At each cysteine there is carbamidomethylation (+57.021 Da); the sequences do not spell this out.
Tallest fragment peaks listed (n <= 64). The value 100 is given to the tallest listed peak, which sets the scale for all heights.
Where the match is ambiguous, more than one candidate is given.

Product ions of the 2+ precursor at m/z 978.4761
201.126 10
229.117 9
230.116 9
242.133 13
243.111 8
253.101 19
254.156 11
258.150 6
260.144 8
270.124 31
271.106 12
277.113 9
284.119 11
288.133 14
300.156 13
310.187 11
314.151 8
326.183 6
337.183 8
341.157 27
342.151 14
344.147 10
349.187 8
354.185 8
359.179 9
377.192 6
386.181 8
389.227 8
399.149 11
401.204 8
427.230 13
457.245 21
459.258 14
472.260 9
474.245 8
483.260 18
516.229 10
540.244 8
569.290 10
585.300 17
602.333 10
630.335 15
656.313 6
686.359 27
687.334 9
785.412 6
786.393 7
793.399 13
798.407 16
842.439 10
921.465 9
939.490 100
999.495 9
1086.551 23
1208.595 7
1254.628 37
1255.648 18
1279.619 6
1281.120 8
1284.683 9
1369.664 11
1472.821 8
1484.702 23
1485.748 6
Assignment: WTALDDPAFPGVTGAFYK
ID confidence: 99%
Close rivals: n/a
Error: -4.5 ppm; Intensity explained: 48%; Cleavages seen: 11 of 17; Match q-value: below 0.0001; Measured neutral mass: 1954.938 Da
Peaks accounted for:
* 229.12 = internal-LD
* 260.14 = a2
* 270.12 = b2-H2O
* 288.13 = b2
* 300.16 = internal-ALD
* 341.16 = b3-H2O
* 399.15 = internal-DDPA
* 401.20 = internal-TALD
* 457.25 = y3
* 472.26 = b4
* 585.30 = y5
* 686.36 = y6
* 785.41 = y7
* 842.44 = y8
* 921.47 = y9-H2O
* 939.49 = y9
* 1086.55 = y10
* 1254.63 = y12
* 1369.66 = y13
* 1484.70 = y14

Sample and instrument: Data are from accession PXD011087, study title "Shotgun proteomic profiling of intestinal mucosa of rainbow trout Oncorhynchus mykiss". organism=Oncorhynchus mykiss. Conditions of this sample: material: posterior intestinal mucosa; treatment: Yersinia ruckeri biotype 2 (A7959-11) bath exposure; time: 3 days post exposure; extract: FASP tryptic digest. The proteins underwent trypsin digestion. Note that the instrument was TripleTOF 5600.